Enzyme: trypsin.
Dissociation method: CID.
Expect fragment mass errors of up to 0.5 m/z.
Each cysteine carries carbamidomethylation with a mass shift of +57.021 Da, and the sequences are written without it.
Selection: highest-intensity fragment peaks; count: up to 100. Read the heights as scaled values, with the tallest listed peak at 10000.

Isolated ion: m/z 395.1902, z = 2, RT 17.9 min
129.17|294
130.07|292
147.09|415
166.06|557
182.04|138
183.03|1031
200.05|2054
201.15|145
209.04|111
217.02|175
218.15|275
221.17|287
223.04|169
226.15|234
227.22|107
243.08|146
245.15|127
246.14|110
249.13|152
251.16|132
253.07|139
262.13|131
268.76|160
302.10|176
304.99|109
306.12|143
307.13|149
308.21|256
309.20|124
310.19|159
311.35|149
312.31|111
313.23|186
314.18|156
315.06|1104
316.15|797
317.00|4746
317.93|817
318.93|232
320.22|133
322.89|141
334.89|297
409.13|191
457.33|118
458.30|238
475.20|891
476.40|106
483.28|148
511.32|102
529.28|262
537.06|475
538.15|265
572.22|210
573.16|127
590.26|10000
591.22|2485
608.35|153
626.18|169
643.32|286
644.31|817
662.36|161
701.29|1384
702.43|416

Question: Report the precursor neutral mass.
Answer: Mass (neutral) 788.366 Da, computed as (m/z − 1.00728) × 2.

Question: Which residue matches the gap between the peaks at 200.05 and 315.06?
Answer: With a residue mass of 115.03, aspartate (D) matches the gap of 115.01.

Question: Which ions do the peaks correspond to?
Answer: 147.09 = y1 +K, 218.15 = y2 +A, 475.20 = y4 +EQ, 590.26 = y5 +D, 200.05 = b2 +AQ, 315.06 = b3 +D, 643.32 = b6 +EQA, 129.17 = y1-H2O, 458.30 = y4-NH3, 701.29 = y6-NH3, 183.03 = b2-NH3, 591.22 = y5 13C, 702.43 = y6-NH3 13C

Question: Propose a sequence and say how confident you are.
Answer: AQDEQAK, fairly confident, 95%

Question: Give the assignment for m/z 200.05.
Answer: The peak at m/z 200.05 comes from b2, that is, the first 2 residues (AQ), charge 1+.

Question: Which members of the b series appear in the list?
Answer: b2, b3 and b6.

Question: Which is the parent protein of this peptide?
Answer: Uncharacterized protein (Bd2697, Q6MJS2, Bdellovibrio bacteriovorus), residues 244 to 250.

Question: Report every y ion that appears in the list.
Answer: y1, y2, y4 and y5.